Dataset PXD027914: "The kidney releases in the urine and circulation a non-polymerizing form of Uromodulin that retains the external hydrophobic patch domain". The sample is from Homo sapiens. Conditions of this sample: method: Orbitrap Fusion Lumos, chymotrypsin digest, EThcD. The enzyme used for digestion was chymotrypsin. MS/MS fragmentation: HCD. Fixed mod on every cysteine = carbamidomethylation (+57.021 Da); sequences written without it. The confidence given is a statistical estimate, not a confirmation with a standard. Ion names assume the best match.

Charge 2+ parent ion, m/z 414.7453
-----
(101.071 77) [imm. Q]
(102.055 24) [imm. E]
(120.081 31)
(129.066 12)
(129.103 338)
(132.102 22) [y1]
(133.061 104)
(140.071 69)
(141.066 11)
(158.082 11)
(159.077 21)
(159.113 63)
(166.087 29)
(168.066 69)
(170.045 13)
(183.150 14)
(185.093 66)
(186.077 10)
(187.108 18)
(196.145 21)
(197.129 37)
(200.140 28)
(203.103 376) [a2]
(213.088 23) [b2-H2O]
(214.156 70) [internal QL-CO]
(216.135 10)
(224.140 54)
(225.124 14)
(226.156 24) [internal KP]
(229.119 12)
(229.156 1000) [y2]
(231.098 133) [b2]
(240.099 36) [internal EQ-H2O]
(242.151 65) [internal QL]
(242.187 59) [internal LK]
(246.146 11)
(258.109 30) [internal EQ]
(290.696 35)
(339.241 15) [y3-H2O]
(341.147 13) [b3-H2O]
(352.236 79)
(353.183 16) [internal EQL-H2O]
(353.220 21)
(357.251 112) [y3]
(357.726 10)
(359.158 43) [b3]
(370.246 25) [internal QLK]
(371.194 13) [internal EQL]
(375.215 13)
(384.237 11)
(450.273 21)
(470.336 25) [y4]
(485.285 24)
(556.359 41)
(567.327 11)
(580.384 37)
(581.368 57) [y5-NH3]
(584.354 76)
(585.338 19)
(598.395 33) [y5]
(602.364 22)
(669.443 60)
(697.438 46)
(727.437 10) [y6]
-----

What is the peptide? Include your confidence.
TEQLKPL
Probability: 99%
Competing matches: none

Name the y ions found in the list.
y1, y2, y3, y4, y5 and y6.

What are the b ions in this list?
b2 and b3.